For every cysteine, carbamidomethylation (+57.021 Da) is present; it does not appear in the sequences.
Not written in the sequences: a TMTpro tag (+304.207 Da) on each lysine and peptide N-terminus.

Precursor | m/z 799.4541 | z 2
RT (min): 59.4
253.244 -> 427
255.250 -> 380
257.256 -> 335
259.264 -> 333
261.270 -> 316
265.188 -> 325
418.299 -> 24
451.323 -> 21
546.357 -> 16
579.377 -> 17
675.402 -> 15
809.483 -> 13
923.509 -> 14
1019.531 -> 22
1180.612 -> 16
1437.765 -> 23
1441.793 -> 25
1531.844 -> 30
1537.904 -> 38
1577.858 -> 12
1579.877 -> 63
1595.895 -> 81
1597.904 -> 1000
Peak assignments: b1 418.299, y1 451.323, b2 546.357, y2 579.377, b3 675.402, y5 923.509, b6 1019.531, y7 1180.612, p 1597.904
Call: IQENTEQK (90%)
Chemical formula: C56[13C]14H118N14[15N]4O23 | Precursor mass error: -2.0 ppm | Bonds covered: 5 of 7 | Precursor neutral mass: 1596.894 Da | Residues the ladder does not order: N4-E6

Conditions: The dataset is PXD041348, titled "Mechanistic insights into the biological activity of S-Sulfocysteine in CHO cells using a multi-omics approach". Source species: Cricetulus griseus. Sample conditions: run type: fraction series; strain: CHO-K1 GS; material: cells; extract: tryptic peptides, high pH reversed-phase fraction; fraction: fraction 2. Protein digestion was performed with trypsin. The peptides were measured on timsTOF Pro.